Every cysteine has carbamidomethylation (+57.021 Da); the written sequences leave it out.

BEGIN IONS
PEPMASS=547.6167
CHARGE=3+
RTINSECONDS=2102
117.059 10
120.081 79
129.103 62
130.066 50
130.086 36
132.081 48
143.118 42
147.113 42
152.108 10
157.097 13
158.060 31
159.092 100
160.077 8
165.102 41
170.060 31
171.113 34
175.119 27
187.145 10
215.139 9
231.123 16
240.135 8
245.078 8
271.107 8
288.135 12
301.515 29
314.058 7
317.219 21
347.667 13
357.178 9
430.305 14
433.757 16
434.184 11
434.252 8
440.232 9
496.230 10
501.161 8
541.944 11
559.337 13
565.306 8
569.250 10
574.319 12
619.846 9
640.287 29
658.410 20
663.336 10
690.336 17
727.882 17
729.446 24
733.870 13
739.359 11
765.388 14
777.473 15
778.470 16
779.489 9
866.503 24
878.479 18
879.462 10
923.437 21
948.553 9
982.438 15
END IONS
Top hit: WTDDEKHAVELGLK (confident)
Modified residues: none | Chemical formula: C73H113N19O24 | Precursor error: +4.7 ppm | Bond coverage: 10 of 13 | Neutral mass: 1639.828 Da | Order taken from the database: D4-K6, G12-L13
Fragment matches: y1 = 147.113; y3 = 317.219; y4 = 430.305; y5 = 559.337; y6 = 658.410; y7 = 729.446; y8 = 866.503; y8^2+ = 433.757; y11^2+ = 619.846; y13^2+ = 727.882; b2 = 288.135; y1-18 = 129.103; y1-17 = 130.086; b13-17^2+ = 739.359; prec-17^3+ = 541.944; immonium W = 159.092

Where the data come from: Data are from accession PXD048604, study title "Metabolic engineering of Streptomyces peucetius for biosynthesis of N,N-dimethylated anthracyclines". Species: Streptomyces peucetius subsp. caesius. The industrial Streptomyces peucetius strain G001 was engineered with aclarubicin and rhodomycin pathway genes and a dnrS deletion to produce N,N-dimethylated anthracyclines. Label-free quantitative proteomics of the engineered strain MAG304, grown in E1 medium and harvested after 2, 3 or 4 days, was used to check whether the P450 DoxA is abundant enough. The proteins had been digested by trypsin. Measured on Q Exactive HF (HCD).